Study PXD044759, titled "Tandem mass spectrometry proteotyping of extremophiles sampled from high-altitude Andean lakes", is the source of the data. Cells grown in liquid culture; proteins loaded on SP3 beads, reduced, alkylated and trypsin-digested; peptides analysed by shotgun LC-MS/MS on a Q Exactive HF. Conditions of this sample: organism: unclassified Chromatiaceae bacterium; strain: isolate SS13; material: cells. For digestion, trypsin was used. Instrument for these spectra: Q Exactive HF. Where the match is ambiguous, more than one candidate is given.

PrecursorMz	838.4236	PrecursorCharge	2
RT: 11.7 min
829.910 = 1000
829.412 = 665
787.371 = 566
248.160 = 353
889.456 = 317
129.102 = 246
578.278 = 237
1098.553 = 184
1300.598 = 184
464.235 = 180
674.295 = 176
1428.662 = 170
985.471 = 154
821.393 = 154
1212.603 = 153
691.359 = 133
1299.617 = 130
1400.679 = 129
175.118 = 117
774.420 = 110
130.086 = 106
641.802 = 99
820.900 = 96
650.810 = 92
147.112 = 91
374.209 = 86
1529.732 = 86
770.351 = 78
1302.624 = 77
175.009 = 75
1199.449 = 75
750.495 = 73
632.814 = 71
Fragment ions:
* 147.112 = y1 +K
* 248.160 = y2 +T
* 464.235 = y4 +SE
* 578.278 = y5 +N
* 691.359 = y6 +I
* 889.456 = y8 +PT
* 674.295 = b5
* 787.371 = b6 +L
* 985.471 = b8 +PT
* 1098.553 = b9 +I
* 1212.603 = b10 +N
* 1299.617 = b11 +S
* 1428.662 = b12 +E
* 1529.732 = b13 +T
* 129.102 = y1-18
* 130.086 = y1-17
* 770.351 = b6-17
* 641.802 = b11-17^2
* 1400.679 = a12
* 829.412 = parent-18^2
* 829.910 = parent-17^2
Proposed peptide: QMREELPTINSETK [almost certain]
PTMs: none; Chemical formula: C69H118N20O26S; Precursor mass error: +4.7 ppm; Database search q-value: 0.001; Observed mass: 1674.833 Da; Order taken from the database: Q1-E5, P7-T8